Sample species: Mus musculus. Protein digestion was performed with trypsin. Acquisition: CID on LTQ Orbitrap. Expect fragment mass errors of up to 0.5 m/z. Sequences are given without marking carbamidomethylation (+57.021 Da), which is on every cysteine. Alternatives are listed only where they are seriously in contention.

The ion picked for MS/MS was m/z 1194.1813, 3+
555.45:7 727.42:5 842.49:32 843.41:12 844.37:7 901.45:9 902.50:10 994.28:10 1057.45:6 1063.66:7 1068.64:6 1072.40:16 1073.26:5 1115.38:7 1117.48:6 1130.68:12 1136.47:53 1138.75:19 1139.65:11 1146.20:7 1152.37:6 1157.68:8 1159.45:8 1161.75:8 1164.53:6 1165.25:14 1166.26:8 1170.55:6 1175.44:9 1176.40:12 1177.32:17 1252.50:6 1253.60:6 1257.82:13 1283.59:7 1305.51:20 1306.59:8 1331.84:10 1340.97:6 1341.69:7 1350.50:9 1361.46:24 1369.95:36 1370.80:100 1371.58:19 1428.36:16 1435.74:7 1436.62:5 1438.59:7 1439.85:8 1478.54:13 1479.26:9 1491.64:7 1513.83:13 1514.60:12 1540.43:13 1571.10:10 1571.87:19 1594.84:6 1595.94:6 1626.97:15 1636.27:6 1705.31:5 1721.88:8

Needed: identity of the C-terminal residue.
Arginine (R)

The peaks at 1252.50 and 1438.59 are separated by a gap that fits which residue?
gap=186.09; residue=tryptophan (W); residue mass=186.08

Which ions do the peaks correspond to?
901.45 -> y8+, 1117.48 -> y10+ +SE, 1305.51 -> y12+ +ST, 1491.64 -> y14+ +AD, 1721.88 -> y16+ +TE, 994.28 -> y18++ +HQ, 1165.25 -> y21++ +WGV, 1478.54 -> y27++, 1513.83 -> y28++ +A, 1571.10 -> y29++ +D, 555.45 -> b5+, 727.42 -> b7+ +AT, 842.49 -> b8+ +D, 1068.64 -> b10+ +PE, 1252.50 -> b12+ +AL, 1438.59 -> b13+ +W, 1594.84 -> b15+ +GV, 1138.75 -> b21++, 1340.97 -> b25++, 1361.46 -> y25-H2O++, 1331.84 -> b25-H2O++, 1072.40 -> y20++ or b20-H2O++, 1136.47 -> y31+++ or b32+++, 843.41 -> b8+ iso1, 1306.59 -> y12+ iso1

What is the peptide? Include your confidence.
SSHQDATDPEALWGVHQTEADSTSEGPEDEAQR
Match confidence: 99%

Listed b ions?
b5, b7, b8, b10, b12, b13, b15, b21 and b25.

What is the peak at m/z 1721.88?
m/z 1721.88 corresponds to y16+, i.e. the last 16 residues (TEADSTSEGPEDEAQR), charge 1+.

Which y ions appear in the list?
y8, y10, y12, y14, y16, y18, y21, y27, y28 and y29.